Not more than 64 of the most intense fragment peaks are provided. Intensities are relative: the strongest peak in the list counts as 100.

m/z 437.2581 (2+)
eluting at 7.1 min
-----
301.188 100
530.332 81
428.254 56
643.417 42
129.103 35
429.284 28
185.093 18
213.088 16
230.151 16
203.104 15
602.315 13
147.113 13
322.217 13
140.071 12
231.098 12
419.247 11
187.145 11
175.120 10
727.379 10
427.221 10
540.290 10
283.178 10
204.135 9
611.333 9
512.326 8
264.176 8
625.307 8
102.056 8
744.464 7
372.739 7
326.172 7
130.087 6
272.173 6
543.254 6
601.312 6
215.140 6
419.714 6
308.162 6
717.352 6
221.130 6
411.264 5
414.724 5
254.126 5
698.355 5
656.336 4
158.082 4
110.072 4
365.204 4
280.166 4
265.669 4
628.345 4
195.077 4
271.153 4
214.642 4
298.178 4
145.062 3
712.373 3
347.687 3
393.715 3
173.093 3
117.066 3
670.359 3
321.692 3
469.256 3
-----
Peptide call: ETITKPGK [almost certain]
Modifications: none | Formula: C38H68N10O13 | Mass error: +5.6 ppm | Matched intensity: 67% | Bond coverage: 7 of 7 | From protein: Elongation factor G (fusA, Q72CI3) | Position in protein: 485-492 | Residues the ladder does not order: none
What each peak is:
-----
301.188 100 y3
530.332 81 y5
428.254 56 precursor-18^2
643.417 42 y6
129.103 35 y1-18
429.284 28 y4
185.093 18 n/a
213.088 16 b2-18
230.151 16 int TK
203.104 15 a2
602.315 13 n/a
147.113 13 y1
322.217 13 n/a
140.071 12 n/a
231.098 12 b2
419.247 11 n/a
187.145 11 int TI-28
175.120 10 n/a
727.379 10 n/a
427.221 10 b4-18
540.290 10 n/a
283.178 10 y3-18
204.135 9 y2
611.333 9 n/a
512.326 8 y5-18
264.176 8 n/a
625.307 8 n/a
102.056 8 a1
744.464 7 y7
372.739 7 y7^2
326.172 7 b3-18
130.087 6 y1-17
272.173 6 n/a
543.254 6 n/a
601.312 6 n/a
215.140 6 int TI
419.714 6 n/a
308.162 6 n/a
717.352 6 n/a
221.130 6 n/a
411.264 5 n/a
414.724 5 n/a
254.126 5 n/a
698.355 5 n/a
656.336 4 n/a
158.082 4 n/a
110.072 4 n/a
365.204 4 n/a
280.166 4 n/a
265.669 4 y5^2
628.345 4 n/a
195.077 4 n/a
271.153 4 n/a
214.642 4 n/a
298.178 4 n/a
145.062 3 n/a
712.373 3 n/a
347.687 3 n/a
393.715 3 n/a
173.093 3 n/a
117.066 3 n/a
670.359 3 n/a
321.692 3 n/a
469.256 3 n/a
-----

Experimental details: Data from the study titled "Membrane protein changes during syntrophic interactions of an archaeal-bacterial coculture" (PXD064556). Species in the dataset: Nitratidesulfovibrio vulgaris str. Hildenborough and Methanococcus maripaludis S2. Sample details: material: whole cells; medium: CCMA medium, anaerobic, 37 °C; time: stationary phase. The protease used was trypsin. Instrument: Orbitrap Exploris 480 (fragmentation by HCD).